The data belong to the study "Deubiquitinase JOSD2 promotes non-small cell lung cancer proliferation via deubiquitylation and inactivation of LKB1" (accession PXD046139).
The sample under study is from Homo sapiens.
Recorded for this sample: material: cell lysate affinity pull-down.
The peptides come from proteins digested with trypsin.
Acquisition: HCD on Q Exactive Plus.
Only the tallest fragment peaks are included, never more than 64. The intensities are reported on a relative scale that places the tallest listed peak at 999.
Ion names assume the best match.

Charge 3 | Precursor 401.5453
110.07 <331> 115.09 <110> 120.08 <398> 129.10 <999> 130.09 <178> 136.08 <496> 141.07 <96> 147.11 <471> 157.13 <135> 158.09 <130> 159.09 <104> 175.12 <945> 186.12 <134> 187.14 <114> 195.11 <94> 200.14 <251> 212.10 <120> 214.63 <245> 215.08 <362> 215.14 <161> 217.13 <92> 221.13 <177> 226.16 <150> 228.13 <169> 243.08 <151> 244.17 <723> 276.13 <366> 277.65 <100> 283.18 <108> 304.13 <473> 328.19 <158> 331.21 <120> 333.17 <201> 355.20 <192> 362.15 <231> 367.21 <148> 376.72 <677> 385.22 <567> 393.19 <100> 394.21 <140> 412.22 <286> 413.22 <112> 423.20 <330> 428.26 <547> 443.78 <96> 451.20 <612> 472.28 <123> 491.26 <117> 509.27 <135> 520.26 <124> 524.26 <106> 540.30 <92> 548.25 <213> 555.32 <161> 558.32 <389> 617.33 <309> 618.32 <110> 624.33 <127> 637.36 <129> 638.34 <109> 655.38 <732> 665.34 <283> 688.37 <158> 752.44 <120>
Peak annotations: 120.08 imm. F; 129.10 y1-H2O+; 130.09 y1-NH3+; 136.08 imm. Y; 141.07 b2+; 147.11 y1+; 186.12 internal GK; 195.11 internal PP; 226.16 y2-H2O+; 244.17 y2+; 276.13 a3+; 283.18 internal PGK; 304.13 b3+; 328.19 y6++; 355.20 y3-H2O+; 376.72 y7++; 412.22 internal PGKE; 423.20 a4+; 451.20 b4+; 509.27 internal PPGKE; 520.26 b10-NH3++; 548.25 b5+; 558.32 y5+; 637.36 y6-H2O+; 638.34 y6-NH3+; 655.38 y6+; 752.44 y7+
Candidate sequences:
#1 GT(-h2o)YFPPGKEPK (confidence 80%)
Measured neutral mass: 1201.614 Da